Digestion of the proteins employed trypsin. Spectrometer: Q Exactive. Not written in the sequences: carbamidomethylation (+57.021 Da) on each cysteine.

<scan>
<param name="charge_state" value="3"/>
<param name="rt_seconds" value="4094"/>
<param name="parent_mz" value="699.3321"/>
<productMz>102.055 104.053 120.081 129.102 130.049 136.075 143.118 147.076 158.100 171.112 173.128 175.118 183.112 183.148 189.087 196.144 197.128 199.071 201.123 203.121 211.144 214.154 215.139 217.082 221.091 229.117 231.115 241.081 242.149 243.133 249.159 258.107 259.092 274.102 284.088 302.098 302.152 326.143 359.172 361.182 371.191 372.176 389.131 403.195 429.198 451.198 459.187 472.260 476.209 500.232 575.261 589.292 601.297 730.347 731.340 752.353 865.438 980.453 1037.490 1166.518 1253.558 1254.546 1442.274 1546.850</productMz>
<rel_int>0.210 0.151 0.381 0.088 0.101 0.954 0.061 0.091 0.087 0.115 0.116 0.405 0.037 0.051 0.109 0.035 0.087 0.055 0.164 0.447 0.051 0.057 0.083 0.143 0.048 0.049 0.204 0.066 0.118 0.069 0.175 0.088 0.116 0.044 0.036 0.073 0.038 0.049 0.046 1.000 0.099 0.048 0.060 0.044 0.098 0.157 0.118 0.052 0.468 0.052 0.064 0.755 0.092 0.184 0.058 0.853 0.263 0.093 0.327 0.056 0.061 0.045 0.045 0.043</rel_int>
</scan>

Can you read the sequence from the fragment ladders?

Since the precursor at m/z 699.3321 has charge 3+, its neutral mass is 2094.974 Da.

From a start of water plus a proton (19.018), the y ions read from the C-terminal end:
y1 175.118: +156.100 = R
y ion 361.182: +186.064 = a gap consistent with W, or A + D, or E + G
y ion 476.209: +115.027 = D
y ion 589.292: +113.083 = L/I
y ion 752.353: +163.061 = Y
y ion 865.438: +113.085 = L/I
y ion 980.453: +115.015 = D
y ion 1037.490: +57.037 = G
y ion 1166.518: +129.028 = E
y ion 1253.558: +87.040 = S
MH+ - last y ion: 842.42 = an unassigned stretch

b ions: N-terminus first, starting mass one proton (1.007):
b2 231.115: +230.108 = a gap consistent with E + T, or M + V
b3 302.152: +71.037 = A
b4 359.172: +57.020 = G
b5 472.260: +113.088 = L/I
b6 601.297: +129.037 = E
b7 730.347: +129.050 = E

b 730.347 plus y 1253.558 differs from the neutral mass plus two protons by 113.08 = L/I

Together the steps give (230.108 Da)AGLEELSEGDLYLD(186.064 Da)R, with each open stretch written as its mass. Each L may be isoleucine.

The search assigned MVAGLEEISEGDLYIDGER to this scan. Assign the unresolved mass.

230.108: MV, 230.109 by calculation
186.064: GE, 186.064 by calculation
Its calculated mass is 2094.978 Da, and the precursor gives 2094.974.

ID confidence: 99%
Identified fragments: 361.18 = y3 | 136.08 = imm(Y) | 752.35 = y6 | 589.29 = y5 | 476.21 = y4 | 203.12 = a2 | 175.12 = y1 | 1037.49 = y9 | 865.44 = y7 | 102.06 = imm(E) | 231.12 = b2 | 730.35 = b7 | 201.12 = IS internal | 104.05 = imm(M) | 217.08 = SE internal | 459.19 = y4-NH3 | 242.15 = AGL internal | 173.13 = IS-CO internal | 259.09 = EE internal | 171.11 = VA internal | 189.09 = SE-CO internal | 371.19 = AGLE internal | 429.20 = GLEE internal | 980.45 = y8 | 601.30 = b6 | 215.14 = LE-CO internal | 302.10 = EGD internal | 243.13 = LE internal | 241.08 = EE-H2O internal | 575.26 = y10-NH3^2+ | 1253.56 = y11 | 143.12 = VA-CO internal | 389.13 = SEGD internal | 1166.52 = y10 | 199.07 = SE-H2O internal | 472.26 = b5 | 229.12 = DL internal | 372.18 = LEE internal | 359.17 = b4 | 274.10 = SEG internal | 302.15 = b3 | 183.11 = IS-H2O internal | 284.09 = EGD-H2O internal